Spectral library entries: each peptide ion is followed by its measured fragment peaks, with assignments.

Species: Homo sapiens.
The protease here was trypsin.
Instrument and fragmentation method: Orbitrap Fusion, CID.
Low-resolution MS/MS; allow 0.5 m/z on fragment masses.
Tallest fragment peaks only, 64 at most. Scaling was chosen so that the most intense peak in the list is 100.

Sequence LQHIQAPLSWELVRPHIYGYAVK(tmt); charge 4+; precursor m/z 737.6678
376.23 32 y1
379.16 9 b3
475.28 44 y2
476.25 9 y2 isotope
492.28 6 b4
546.36 31 y3
547.34 7 y3 isotope
555.73 5
624.41 9
636.21 27 b16+++
638.94 7 y9++
647.83 5
652.37 4 b11++
664.54 7
666.88 6
673.47 13
674.08 16 b17+++
677.57 72
687.43 7
691.30 5
705.07 5
705.89 99
709.45 15 y4
710.59 6 y4 isotope
712.11 6
716.21 5
716.93 9 y10++
719.01 9
721.24 9
726.11 11
728.33 20 b18+++
729.11 20
744.87 15
747.31 28 b19+++ or y17-H2O+++
753.38 10 y17+++
766.48 33 y5
767.36 13 y5 isotope
776.90 8
778.00 6
792.40 33
801.69 42 b20+++
813.76 17
819.64 34 y19+++
823.24 10 y12++
825.38 100 b21+++
836.77 12 b14++
857.26 23 y20+++
858.38 31 b22+++
887.66 13 y13++
901.51 5 b8
903.06 56 y21+++
929.48 13 y6
930.61 6 y6 isotope
953.49 14 b16++
954.14 22
955.50 7
1010.21 14 b17++
1010.99 5
1023.60 10
1085.68 6
1102.08 7
1120.26 8
1129.55 5
1301.88 5
Confidence: secure, 99%